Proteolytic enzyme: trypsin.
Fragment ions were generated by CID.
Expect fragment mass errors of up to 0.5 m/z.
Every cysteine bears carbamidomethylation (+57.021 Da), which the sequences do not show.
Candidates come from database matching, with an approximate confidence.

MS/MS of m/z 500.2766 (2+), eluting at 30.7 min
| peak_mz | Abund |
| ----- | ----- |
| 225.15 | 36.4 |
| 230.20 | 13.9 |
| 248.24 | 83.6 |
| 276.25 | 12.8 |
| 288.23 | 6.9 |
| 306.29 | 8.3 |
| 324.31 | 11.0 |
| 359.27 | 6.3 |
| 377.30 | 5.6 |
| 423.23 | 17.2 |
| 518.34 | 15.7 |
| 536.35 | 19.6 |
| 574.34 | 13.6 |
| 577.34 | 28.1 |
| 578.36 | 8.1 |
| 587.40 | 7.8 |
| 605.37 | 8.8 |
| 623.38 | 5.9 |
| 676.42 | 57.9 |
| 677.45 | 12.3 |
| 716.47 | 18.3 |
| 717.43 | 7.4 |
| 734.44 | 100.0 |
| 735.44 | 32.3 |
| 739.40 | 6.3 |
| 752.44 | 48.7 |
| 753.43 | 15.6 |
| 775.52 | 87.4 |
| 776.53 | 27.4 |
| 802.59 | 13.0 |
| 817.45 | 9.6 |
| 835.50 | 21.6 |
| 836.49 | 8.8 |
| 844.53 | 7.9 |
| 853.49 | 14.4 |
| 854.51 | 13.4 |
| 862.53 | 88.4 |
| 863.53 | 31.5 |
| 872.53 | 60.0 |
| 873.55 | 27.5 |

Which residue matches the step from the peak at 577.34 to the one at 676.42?
The gap equals 99.08 and corresponds to valine (V), which has a residue mass of 99.07.

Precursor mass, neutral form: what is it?
998.539 Da [(m/z − 1.00728) × 2].

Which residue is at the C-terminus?
It is lysine (K).

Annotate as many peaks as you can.
225.15 -> b2; 230.20 -> y2-18; 248.24 -> y2; 306.29 -> b3-18; 324.31 -> b3; 359.27 -> y3-18; 377.30 -> y3; 423.23 -> b4; 518.34 -> b5-18; 536.35 -> b5; 577.34 -> y5; 578.36 -> y5 M+1; 605.37 -> b6-18; 623.38 -> b6; 676.42 -> y6; 677.45 -> y6 M+1; 734.44 -> b7-18; 735.44 -> b7-18 M+1; 752.44 -> b7; 753.43 -> b7 M+1; 775.52 -> y7; 776.53 -> y7 M+1; 835.50 -> b8-18; 836.49 -> b8-18 M+1; 844.53 -> y8-18; 853.49 -> b8; 862.53 -> y8; 863.53 -> y8 M+1

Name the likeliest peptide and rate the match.
HSVVISETK
Confidence: very high, 99%

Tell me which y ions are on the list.
y2, y3, y5, y6, y7 and y8.